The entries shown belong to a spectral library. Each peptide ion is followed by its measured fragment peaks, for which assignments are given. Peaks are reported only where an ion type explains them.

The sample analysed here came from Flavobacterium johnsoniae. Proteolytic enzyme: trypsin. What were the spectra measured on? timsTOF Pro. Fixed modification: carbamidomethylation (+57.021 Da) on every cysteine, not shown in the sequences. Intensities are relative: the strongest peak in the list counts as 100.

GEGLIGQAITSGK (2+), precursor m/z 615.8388
244.09|10 "b3"; 291.17|4 "y3"; 300.16|3 "internal EGL"; 329.18|25 "a4"; 341.22|3 "internal GLIG"
357.18|16 "b4"; 392.21|17 "y4"; 452.25|2 "b5-H2O"; 470.26|9 "b5"; 505.30|12 "y5"
576.34|24 "y6"; 587.32|1 "y12++"; 606.83|9 "parent-H2O++"; 637.34|2 "b7-H2O"; 686.39|1 "y7-H2O"
704.40|9 "y7"; 708.36|1 "b8-H2O"; 761.42|100 "y8"; 839.47|3 "b9"; 857.47|2 "y9-NH3"
874.50|81 "y9"; 987.60|8 "y10"; 1026.61|1 "y11-H2O"; 1044.60|11 "y11"
Assignment confidence: 0.99

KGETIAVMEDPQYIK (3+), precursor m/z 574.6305
261.09|6 "internal ME"; 288.12|2 "internal GET"; 292.13|2 "internal QY"; 300.68|3 "b6++"; 376.12|10 "internal MED"
382.20|3 "y6++"; 389.18|5 "internal PQY"; 398.21|2 "b4-H2O"; 416.21|2 "b4"; 423.26|8 "y3"
480.25|4 "b9++"; 529.29|13 "b5"; 533.31|4 "y4-H2O"; 582.32|4 "b6-H2O"; 583.30|10 "b6-NH3"
600.34|69 "b6"; 648.37|72 "y5"; 681.40|6 "b7-H2O"; 699.41|100 "b7"; 763.40|51 "y6"
768.87|4 "y13++"; 812.43|3 "b8-H2O"; 830.46|12 "b8"; 892.44|36 "y7"; 959.50|3 "b9"
1023.48|27 "y8"; 1122.54|4 "y9"; 1153.56|2 "b11-H2O"
Assignment confidence: 0.99